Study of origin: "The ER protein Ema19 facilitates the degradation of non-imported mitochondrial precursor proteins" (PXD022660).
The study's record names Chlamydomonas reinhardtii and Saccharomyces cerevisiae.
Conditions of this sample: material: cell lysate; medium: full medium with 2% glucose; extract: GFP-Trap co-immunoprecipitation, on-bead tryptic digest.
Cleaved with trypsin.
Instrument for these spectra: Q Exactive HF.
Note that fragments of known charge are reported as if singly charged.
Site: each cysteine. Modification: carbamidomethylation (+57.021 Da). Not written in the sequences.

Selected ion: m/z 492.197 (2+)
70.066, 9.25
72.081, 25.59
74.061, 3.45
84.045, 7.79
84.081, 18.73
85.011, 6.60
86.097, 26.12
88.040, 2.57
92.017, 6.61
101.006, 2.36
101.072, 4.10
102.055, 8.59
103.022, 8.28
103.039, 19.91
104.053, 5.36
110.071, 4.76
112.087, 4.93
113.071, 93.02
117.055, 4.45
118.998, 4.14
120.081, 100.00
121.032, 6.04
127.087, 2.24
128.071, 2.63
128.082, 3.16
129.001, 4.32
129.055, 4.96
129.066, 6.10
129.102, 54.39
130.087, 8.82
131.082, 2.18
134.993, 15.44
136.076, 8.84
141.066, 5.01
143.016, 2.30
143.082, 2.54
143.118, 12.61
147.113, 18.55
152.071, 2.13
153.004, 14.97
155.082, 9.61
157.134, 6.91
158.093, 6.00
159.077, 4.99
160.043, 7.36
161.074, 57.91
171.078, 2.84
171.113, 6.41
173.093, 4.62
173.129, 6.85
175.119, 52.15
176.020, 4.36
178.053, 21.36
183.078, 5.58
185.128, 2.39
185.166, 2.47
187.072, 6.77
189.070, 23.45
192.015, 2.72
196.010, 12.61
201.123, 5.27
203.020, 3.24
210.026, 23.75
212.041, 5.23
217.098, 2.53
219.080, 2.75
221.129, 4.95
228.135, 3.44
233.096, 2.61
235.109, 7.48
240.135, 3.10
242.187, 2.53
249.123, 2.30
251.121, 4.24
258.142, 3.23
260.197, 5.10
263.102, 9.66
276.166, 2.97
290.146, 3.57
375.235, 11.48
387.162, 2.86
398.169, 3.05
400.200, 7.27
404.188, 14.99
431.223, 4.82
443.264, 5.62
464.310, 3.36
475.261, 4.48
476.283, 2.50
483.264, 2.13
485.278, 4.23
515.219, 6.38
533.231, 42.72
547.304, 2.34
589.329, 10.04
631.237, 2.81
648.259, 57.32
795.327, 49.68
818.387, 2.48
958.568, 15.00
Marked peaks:
- y1, 175.119
- y2, 290.146
- y3, 404.188
- y4, 533.231
- y5, 648.259
- y6, 795.327
- y6 2+, 398.169
- b2, 189.070
- y1-NH3, 158.093
- y3-NH3, 387.162
- y4-H2O, 515.219
- y5-NH3, 631.237
- a2, 161.074
- Imm-E-H2O, 84.045
- Imm-D, 88.040
- Imm-E, 102.055
- Imm-M, 104.053
- Imm-R-NH3, 112.087
- Imm-F, 120.081
Sequence: GMFDENDR (confidence 99%)
Modifications: none
Chemical formula: C39H58N12O16S
Calculated monoisotopic mass: 982.3814 Da
Cleavages seen: 6 of 7
Protein match: eIF-2-alpha kinase activator GCN1 (GCN1, P33892)
Position in protein: 1771-1778
Protein's organism: Saccharomyces cerevisiae